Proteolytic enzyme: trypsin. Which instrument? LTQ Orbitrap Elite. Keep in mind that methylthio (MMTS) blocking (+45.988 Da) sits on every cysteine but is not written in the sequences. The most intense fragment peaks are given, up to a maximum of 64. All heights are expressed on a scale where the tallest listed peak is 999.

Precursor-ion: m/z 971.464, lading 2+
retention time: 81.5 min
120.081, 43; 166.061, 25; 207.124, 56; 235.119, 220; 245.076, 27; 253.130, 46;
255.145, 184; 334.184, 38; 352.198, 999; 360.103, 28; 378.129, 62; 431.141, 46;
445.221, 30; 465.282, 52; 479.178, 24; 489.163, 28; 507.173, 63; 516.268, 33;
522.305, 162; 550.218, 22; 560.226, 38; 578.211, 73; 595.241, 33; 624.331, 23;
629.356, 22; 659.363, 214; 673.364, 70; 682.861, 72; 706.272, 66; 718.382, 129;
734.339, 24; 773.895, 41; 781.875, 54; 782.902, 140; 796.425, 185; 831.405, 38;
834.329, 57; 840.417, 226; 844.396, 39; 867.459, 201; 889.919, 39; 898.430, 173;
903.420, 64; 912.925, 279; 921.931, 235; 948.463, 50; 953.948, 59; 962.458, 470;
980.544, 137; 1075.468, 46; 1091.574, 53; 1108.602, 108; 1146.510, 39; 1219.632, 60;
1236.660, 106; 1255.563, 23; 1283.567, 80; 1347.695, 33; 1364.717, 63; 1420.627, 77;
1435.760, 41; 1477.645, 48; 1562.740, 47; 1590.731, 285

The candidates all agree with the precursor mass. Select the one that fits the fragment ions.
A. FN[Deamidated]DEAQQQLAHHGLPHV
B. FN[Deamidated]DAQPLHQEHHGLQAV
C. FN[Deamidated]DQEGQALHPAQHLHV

A; FN[Deamidated]DEAQQQLAHHGLPHV.

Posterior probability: 0.98
Explained peaks: 120.081 Imm-F, 207.124 internal PH-CO, 235.119 internal PH, 245.076 internal DE, 255.145 y2, 352.198 y3, 360.103 internal N[Deamidated]DE, 378.129 b3, 431.141 internal N[Deamidated]DEA, 465.282 y4, 479.178 a4, 489.163 b4-H2O, 507.173 b4, 522.305 y5, 550.218 a5, 578.211 b5, 659.363 y6, 682.861 y12²⁺, 706.272 b6, 718.382 y13²⁺, 773.895 y14-H2O²⁺, 782.902 y14²⁺, 796.425 y7, 831.405 y15-H2O²⁺, 834.329 b7, 840.417 y15²⁺, 844.396 b15²⁺, 867.459 y8, 912.925 b16²⁺, 962.458 precursor-H2O²⁺, 980.544 y9, 1075.468 b9, 1091.574 y10-NH3, 1108.602 y10, 1146.510 b10, 1219.632 y11-NH3, 1236.660 y11, 1255.563 a11, 1283.567 b11, 1347.695 y12-NH3, 1364.717 y12, 1420.627 b12, 1435.760 y13, 1477.645 b13, 1562.740 a14, 1590.731 b14